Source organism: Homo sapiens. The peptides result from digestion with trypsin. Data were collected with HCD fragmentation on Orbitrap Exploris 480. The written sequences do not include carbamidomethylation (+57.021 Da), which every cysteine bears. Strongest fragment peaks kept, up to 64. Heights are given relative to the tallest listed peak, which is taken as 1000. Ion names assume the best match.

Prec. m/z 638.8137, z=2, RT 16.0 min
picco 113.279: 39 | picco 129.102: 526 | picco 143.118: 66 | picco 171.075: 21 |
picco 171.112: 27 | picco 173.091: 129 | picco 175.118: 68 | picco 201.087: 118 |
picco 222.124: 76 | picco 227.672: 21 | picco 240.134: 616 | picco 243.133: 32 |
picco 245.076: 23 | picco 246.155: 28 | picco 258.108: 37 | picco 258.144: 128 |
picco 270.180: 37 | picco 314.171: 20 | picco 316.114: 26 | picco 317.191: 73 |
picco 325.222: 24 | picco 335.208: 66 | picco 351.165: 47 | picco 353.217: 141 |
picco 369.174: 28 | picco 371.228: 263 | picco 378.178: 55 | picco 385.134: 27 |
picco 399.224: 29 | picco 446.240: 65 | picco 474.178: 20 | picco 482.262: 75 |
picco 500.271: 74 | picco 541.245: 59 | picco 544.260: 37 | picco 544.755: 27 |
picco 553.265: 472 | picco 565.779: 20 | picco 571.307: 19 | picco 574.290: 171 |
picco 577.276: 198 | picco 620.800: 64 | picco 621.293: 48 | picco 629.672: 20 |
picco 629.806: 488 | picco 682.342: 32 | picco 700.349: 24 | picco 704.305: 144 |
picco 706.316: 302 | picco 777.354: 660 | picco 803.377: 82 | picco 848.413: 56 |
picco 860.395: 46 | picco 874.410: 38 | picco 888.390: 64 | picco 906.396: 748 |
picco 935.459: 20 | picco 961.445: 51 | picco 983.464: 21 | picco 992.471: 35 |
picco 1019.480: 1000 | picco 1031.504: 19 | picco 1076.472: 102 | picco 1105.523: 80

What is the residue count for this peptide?
It contains 11 residues.

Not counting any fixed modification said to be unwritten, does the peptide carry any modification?
No modifications to list.

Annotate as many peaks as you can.
- y1, 175.118
- y2, 246.155
- y3, 317.191
- y5, 577.276
- y6, 706.316
- y7, 777.354
- y8, 906.396
- y9, 1019.480
- y10(2+), 574.290
- b2, 258.144
- b3, 371.228
- b4, 500.271
- b5, 571.307
- b6, 700.349
- y8-18, 888.390
- y10-17(2+), 565.779
- b2-18, 240.134
- b3-18, 353.217
- b4-18, 482.262
- b6-18, 682.342
- precursor-18(2+), 629.806
- internal EA-28, 173.091
- internal EA, 201.087
- internal LE, 243.133
- internal LEA, 314.171

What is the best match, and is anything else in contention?
EKLEAEMEAAR
Conf.: high, 99%

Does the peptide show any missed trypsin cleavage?
1 altogether: after K2.

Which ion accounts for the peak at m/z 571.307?
The identity of the m/z 571.307 peak is b5: the first 5 residues (EKLEA), charge 1+.

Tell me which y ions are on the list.
y1, y2, y3, y5, y6, y7, y8, y9 and y10.